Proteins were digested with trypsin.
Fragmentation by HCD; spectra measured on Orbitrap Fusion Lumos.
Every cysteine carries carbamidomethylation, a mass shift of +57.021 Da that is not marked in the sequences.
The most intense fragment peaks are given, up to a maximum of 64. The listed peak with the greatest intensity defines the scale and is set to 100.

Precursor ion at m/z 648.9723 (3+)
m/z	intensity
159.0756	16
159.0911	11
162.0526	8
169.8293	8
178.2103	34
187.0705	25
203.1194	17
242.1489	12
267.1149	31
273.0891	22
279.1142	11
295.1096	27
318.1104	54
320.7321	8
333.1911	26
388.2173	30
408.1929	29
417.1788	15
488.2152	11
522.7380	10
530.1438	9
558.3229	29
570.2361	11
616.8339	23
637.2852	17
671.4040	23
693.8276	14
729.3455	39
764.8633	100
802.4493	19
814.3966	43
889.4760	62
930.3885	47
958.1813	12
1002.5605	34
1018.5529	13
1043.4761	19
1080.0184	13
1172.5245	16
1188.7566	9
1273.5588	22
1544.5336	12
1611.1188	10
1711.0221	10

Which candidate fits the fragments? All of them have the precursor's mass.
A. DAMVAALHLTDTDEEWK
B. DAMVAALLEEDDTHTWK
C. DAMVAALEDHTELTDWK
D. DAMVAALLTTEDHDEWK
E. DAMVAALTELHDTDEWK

Best fit: E
Match counts for b and y ions: 11 for A, 11 for B, 11 for C, 11 for D and 14 for E.

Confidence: very strong
Annotation:
159.0756	a2
159.0911	immonium W
187.0705	b2
242.1489	VAA internal
318.1104	b3
333.1911	y2
417.1788	b4
488.2152	b5
637.2852	y10++
693.8276	y11++
729.3455	y12++
764.8633	y13++
814.3966	y14++
930.3885	y7
1043.4761	y8
1172.5245	y9
1273.5588	y10
Likely also present: M[Oxidation]FLSMLGIGPSK, charge 2, m/z 648.84; its peaks: b2 295.1096, y4 388.2173, b3 408.1929, y6 558.3229, y7 671.4040, y8 802.4493, y9 889.4760, y10 1002.5605